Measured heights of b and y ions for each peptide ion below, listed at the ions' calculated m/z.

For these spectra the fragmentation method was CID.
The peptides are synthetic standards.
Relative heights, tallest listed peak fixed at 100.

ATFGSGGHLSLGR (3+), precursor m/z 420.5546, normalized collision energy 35
173.092 8 b2+
173.116 8 y3++
175.119 1 y1+
232.140 1 y2+
273.174 1 y5++
320.160 1 b3+
341.703 1 y6++
345.224 1 y3+
370.214 1 y7++
377.182 1 b4+
398.725 3 y8++
414.704 35 b9++
432.257 1 y4+
442.241 5 y9++
458.220 1 b10++
464.214 1 b5+
470.752 21 y10++
521.235 1 b6+
544.286 100 y11++
594.810 2 y12++
715.316 1 b8+
739.421 1 y7+

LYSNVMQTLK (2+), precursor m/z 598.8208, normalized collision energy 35
260.197 2 y2+
277.155 21 b2+
310.675 1 y5++
360.210 1 y6++
361.245 9 y3+
364.187 5 b3+
417.231 1 y7++
460.747 4 y8++
478.230 2 b4+
489.303 12 y4+
542.279 7 y9++
577.298 18 b5+
620.344 47 y5+
708.339 4 b6+
719.412 9 y6+
833.455 12 y7+
836.397 4 b7+
920.487 100 y8+
937.445 2 b8+
1050.529 5 b9+
1083.550 4 y9+

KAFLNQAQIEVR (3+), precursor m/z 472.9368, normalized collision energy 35
174.108 1 b3++
175.119 3 y1+
200.139 3 b2+
202.119 1 y3++
258.661 10 y4++
274.187 9 y2+
287.671 2 b5++
322.690 11 y5++
347.208 4 b3+
351.700 38 b6++
358.208 8 y6++
387.219 84 b7++
403.230 43 y3+
422.238 6 y7++
451.248 66 b8++
460.292 15 b4+
507.790 27 b9++
516.314 83 y4+
535.801 3 y9++
572.311 8 b10++
574.335 9 b5+
609.336 9 y10++
621.846 3 b11++
644.373 100 y5+
702.393 29 b6+
715.410 13 y6+
773.430 14 b7+
843.468 1 y7+
901.489 9 b8+
957.511 1 y8+
1014.573 1 b9+

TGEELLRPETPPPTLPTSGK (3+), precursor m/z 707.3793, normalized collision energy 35
204.134 1 y2+
245.137 1 y5++
288.119 3 b3+
291.166 1 y3+
392.214 1 y4+
400.729 5 y8++
417.162 4 b4+
448.745 1 b8++
449.256 13 y9++
489.267 9 y5+
497.782 100 y10++
513.267 3 b9++
530.246 10 b5+
548.306 6 y11++
563.791 17 b10++
602.351 1 y6+
612.317 12 b11++
612.827 12 y12++
643.330 14 b6+
661.354 39 y13++
709.370 1 b13++
739.404 54 y14++
759.894 1 b14++
795.946 58 y15++
799.431 31 b7+
800.451 31 y8+
816.436 3 b15++
852.488 28 y16++
864.962 1 b16++
896.484 2 b8+
897.504 28 y9+
915.486 1 b17++
917.009 28 y17++
994.557 14 y10+
1025.526 4 b9+
1095.604 2 y11+
1126.574 52 b10+
1223.627 1 b11+
1224.647 1 y12+
1320.679 1 b12+
1321.700 1 y13+
1631.864 1 b15+

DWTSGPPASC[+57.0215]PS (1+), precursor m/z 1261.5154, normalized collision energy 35
363.133 1 y3+
450.165 2 y4+
490.193 1 b4+
521.202 2 y5+
547.215 1 b5+
618.255 6 y6+
644.267 2 b6+
715.308 91 y7+
741.320 1 b7+
772.329 43 y8+
812.357 23 b8+
859.361 26 y9+
899.389 40 b9+
960.409 28 y10+
1059.420 100 b10+
1146.488 14 y11+
1156.473 57 b11+

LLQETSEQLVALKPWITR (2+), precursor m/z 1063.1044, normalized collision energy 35
355.234 1 b3+
389.251 1 y3+
484.277 2 b4+
542.337 1 y9++
575.330 3 y4+
585.324 1 b5+
662.909 1 y11++
672.356 100 b6+
672.383 100 y5+
727.417 1 b13++
727.430 1 y12++
770.946 3 y13++
800.478 59 y6+
801.399 22 b7+
821.470 9 y14++
868.983 1 b15++
885.991 7 y15++
913.562 25 y7+
929.457 8 b8+
950.020 13 y16++
976.049 2 b17++
984.599 63 y8+
1006.562 6 y17++
1042.542 16 b9+
1083.667 30 y9+
1141.610 14 b10+
1196.751 19 y10+
1212.647 17 b11+
1324.810 14 y11+
1325.731 22 b12+
1453.826 7 b13+
1453.853 7 y12+
1540.885 9 y13+
1550.879 1 b14+
1641.932 5 y14+
1736.958 1 b15+
1770.975 2 y15+
1899.033 1 y16+
1951.090 2 b17+

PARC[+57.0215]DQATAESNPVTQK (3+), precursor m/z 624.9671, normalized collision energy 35
238.147 1 y4++
243.118 1 b4++
275.171 4 y2+
286.674 3 y5++
300.632 14 b5++
325.198 6 b3+
343.695 2 y6++
364.661 13 b6++
376.219 28 y3+
387.211 3 y7++
400.179 27 b7++
450.703 41 b8++
451.733 10 y8++
475.287 6 y4+
485.229 4 b4+
486.222 40 b9++
487.251 10 y9++
537.775 20 y10++
550.743 100 b10++
572.340 85 y5+
573.293 28 y11++
594.259 32 b11++
600.256 23 b5+
637.323 6 y12++
651.281 53 b12++
686.383 42 y6+
699.807 4 b13++
728.314 11 b6+
749.341 30 b14++
773.415 77 y7+
799.352 27 b7+
852.902 4 y15++
863.894 20 b16++
888.421 1 y16++
900.399 10 b8+
902.458 59 y8+
971.436 9 b9+
973.495 40 y9+
1074.543 13 y10+
1100.479 4 b10+
1145.580 2 y11+
1187.511 1 b11+
1273.638 1 y12+
1301.554 1 b12+
1398.607 1 b13+

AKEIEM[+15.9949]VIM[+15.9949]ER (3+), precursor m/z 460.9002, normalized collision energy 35
152.584 1 y2++
165.095 1 b3++
175.119 2 y1+
200.139 5 b2+
226.102 2 y3++
282.644 15 y4++
286.158 1 b5++
304.162 11 y2+
329.182 3 b3+
332.178 7 y5++
359.676 28 b6++
405.696 25 y6++
409.210 27 b7++
442.266 19 b4+
451.197 100 y3+
465.752 2 b8++
470.217 5 y7++
526.759 2 y8++
539.270 7 b9++
564.281 56 y4+
571.309 10 b5+
591.281 9 y9++
603.791 3 b10++
655.328 4 y10++
663.349 19 y5+
718.344 17 b6+
810.385 1 y6+
817.412 28 b7+
930.496 1 b8+
939.427 1 y7+
1077.532 1 b9+

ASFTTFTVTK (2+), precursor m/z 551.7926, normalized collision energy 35
159.076 3 b2+
248.160 15 y2+
298.176 1 y5++
306.145 6 b3+
347.229 17 y3+
399.224 2 y7++
407.193 29 b4+
448.277 34 y4+
472.758 92 y8++
508.240 19 b5+
516.274 18 y9++
595.345 65 y5+
655.309 14 b6+
696.393 78 y6+
756.356 8 b7+
797.440 100 y7+
855.425 8 b8+
944.509 63 y8+
956.472 9 b9+
1031.541 3 y9+

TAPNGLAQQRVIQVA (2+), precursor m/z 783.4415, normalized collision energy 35
270.145 1 b3+
317.182 3 y3+
384.188 1 b4+
407.251 1 y7++
430.266 1 y4+
441.209 1 b5+
471.280 1 y8++
519.278 1 b10++
529.334 1 y5+
554.293 2 b6+
563.341 1 y10++
568.812 2 b11++
625.330 5 b7+
625.354 5 b12++
685.436 4 y6+
689.383 32 b13++
697.399 100 y13++
732.918 1 y14++
738.918 61 b14++
753.389 5 b8+
813.494 3 y7+
881.448 1 b9+
941.553 4 y8+
1012.590 6 y9+
1037.549 3 b10+
1125.674 1 y10+
1136.617 7 b11+
1182.695 2 y11+
1249.701 19 b12+
1296.738 1 y12+
1377.760 1 b13+
1393.791 1 y13+